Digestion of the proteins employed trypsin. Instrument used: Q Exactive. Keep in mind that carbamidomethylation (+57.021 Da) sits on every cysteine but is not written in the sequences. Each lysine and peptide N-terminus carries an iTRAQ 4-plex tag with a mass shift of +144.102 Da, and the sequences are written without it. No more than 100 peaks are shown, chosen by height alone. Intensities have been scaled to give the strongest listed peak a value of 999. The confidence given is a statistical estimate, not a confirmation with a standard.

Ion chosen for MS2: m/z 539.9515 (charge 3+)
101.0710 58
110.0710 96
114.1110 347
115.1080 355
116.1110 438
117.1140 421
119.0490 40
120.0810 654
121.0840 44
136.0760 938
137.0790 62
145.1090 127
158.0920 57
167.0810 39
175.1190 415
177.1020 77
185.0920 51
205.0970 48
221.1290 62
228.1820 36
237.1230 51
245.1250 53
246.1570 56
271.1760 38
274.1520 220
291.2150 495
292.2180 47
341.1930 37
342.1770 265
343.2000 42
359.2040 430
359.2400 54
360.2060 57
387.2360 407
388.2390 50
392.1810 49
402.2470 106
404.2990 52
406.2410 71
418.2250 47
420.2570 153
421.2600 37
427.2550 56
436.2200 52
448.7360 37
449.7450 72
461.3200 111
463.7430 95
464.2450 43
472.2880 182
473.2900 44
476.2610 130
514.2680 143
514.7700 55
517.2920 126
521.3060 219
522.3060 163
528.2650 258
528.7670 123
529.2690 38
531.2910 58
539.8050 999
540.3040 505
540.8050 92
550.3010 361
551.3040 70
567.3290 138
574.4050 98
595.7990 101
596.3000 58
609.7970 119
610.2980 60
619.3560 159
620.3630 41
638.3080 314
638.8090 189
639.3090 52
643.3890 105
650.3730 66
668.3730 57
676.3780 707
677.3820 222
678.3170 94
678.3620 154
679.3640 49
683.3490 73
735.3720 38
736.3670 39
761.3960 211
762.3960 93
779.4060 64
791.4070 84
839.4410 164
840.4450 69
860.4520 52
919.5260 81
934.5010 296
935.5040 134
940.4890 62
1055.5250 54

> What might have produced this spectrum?
EIYQTYGFLPSR
Confidence: 0.99

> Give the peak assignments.
101.0710 Imm-Q, 114.1110 reporter ion, 115.1080 reporter ion, 116.1110 reporter ion, 117.1140 reporter ion, 120.0810 Imm-F, 121.0840 Imm-F iso1, 136.0760 Imm-Y, 137.0790 Imm-Y iso1, 145.1090 tag ion, 158.0920 y1-NH3, 167.0810 internal PS-H2O, 175.1190 y1, 177.1020 internal GF-CO, 185.0920 internal PS, 205.0970 internal GF, 245.1250 y2-NH3, 246.1570 a1, 274.1520 b1, 341.1930 y3-H2O, 342.1770 y3-NH3, 359.2040 y3, 359.2400 a2, 360.2060 y3 iso1, 387.2360 b2, 388.2390 b2 iso1, 472.2880 y4, 473.2900 y4 iso1, 550.3010 b3, 551.3040 b3 iso1, 619.3560 y5, 620.3630 y5 iso1, 676.3780 y6, 677.3820 y6 iso1, 678.3620 b4, 679.3640 b4 iso1, 761.3960 b5-H2O, 762.3960 b5-H2O iso1, 779.4060 b5, 839.4410 y7, 840.4450 y7 iso1, 940.4890 y8

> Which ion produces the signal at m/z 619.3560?
The ion observed at m/z 619.3560 is y5. It represents the last 5 residues (FLPSR), charge 1+.

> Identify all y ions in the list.
y1, y3, y4, y5, y6, y7 and y8.